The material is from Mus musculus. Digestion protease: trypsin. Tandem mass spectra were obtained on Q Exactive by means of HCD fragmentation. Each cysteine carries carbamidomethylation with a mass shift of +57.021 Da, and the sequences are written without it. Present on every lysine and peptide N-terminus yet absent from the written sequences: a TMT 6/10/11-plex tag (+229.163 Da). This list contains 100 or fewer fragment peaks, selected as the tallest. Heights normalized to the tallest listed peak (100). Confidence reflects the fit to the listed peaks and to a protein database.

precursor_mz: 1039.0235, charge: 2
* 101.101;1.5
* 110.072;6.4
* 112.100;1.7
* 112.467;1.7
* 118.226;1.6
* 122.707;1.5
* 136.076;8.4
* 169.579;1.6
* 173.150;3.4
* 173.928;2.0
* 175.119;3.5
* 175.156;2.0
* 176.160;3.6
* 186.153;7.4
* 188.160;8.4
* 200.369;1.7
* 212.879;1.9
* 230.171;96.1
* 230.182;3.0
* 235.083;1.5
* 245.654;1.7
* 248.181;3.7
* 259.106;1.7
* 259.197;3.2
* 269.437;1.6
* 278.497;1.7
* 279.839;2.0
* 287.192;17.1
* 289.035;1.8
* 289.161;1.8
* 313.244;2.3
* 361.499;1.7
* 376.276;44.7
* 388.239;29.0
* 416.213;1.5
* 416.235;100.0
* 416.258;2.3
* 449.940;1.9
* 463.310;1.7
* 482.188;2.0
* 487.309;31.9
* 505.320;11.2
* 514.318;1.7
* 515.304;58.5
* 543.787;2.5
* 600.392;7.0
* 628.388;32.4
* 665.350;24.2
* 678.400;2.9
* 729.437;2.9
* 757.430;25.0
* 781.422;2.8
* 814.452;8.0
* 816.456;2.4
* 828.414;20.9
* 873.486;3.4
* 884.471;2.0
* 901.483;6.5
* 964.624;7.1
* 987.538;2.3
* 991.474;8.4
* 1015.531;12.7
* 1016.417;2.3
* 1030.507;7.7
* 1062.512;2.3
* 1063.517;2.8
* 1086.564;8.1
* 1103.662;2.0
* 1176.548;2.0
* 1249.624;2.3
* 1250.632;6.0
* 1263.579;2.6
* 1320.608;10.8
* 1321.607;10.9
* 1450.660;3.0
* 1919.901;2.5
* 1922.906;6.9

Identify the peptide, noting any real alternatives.
1. GEVLEGSNAYYCEK [confident]

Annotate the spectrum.
136.076: imm(Y) | 230.171: cleaved tag | 259.106: int. GSN | 259.197: a1 | 287.192: b1 | 376.276: y1 | 388.239: a2 | 416.235: b2 | 487.309: a3 | 505.320: y2 | 515.304: b3 | 600.392: a4 | 628.388: b4 | 665.350: y3 | 729.437: a5 | 757.430: b5 | 814.452: b6 | 828.414: y4 | 873.486: a7 | 901.483: b7 | 987.538: a8 | 991.474: y5 | 1015.531: b8 | 1030.507: p-NH3++ | 1062.512: y6 | 1063.517: y6 isotope | 1086.564: b9 | 1176.548: y7 | 1249.624: b10 | 1263.579: y8 | 1320.608: y9 | 1321.607: y9 isotope

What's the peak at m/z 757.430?
The ion at m/z 757.430 is b5, corresponding to the first 5 residues (GEVLE), charge 1+.

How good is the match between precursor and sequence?
Taking 1039.0193 as the calculated m/z, the error equals +4.1 ppm.